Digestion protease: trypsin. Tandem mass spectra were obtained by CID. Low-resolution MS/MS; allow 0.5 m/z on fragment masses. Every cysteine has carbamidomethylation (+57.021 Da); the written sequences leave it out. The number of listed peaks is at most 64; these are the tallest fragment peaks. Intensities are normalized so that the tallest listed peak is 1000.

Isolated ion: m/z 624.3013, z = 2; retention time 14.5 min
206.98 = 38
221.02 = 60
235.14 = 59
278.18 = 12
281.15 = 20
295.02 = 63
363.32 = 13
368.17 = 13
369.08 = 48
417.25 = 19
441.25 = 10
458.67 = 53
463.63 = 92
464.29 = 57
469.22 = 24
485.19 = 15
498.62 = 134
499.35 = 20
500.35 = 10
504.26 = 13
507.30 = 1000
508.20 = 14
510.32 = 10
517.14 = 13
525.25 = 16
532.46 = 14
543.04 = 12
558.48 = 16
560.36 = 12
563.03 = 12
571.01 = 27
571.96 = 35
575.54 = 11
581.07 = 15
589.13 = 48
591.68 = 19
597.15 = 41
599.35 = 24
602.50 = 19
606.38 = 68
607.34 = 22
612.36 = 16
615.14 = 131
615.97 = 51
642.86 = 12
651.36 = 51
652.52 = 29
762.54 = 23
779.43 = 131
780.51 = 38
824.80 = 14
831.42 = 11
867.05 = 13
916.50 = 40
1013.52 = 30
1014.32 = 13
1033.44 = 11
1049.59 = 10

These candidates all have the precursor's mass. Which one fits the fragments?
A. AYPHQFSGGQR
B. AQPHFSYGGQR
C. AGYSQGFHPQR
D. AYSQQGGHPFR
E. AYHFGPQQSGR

Candidate A, AYPHQFSGGQR.

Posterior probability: 99%
Fragment annotation: y9^2 at 507.30 | y7 at 779.43 | p-H2O^2 at 615.14 | b2 at 235.14 | y8^2 at 458.67 | y6 at 651.36 | y8 at 916.50 | y7 isotope at 780.51 | y9 at 1013.52 | b4 at 469.22